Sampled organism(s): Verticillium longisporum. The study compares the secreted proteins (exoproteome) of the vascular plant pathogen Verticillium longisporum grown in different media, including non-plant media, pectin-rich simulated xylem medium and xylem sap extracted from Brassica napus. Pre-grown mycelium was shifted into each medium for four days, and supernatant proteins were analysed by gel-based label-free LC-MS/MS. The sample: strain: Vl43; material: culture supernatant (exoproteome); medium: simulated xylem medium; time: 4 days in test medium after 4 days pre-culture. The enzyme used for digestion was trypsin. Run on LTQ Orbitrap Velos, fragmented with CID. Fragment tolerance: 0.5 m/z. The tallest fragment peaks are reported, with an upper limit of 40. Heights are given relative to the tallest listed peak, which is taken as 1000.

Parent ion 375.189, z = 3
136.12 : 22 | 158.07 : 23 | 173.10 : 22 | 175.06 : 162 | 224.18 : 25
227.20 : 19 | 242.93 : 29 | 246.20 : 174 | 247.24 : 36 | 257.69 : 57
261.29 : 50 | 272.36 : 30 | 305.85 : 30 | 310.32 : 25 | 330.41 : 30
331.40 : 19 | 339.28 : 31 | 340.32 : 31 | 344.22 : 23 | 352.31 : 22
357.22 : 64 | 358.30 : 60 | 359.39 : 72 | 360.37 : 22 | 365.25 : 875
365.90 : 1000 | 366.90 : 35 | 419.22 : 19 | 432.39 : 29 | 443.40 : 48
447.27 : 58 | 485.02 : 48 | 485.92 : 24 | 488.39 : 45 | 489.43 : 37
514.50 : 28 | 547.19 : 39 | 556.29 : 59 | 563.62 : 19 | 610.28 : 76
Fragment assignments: y3 (261.29); y4 (447.27); y5 (610.28); y5++ (305.85); b4 (443.40); b6++ (339.28); imm(Y) (136.12)
Putative IDs:
1. KANEAYWGGK (90%)
Matched intensity: 9%
Order taken from the database: K1-E4, G8-K10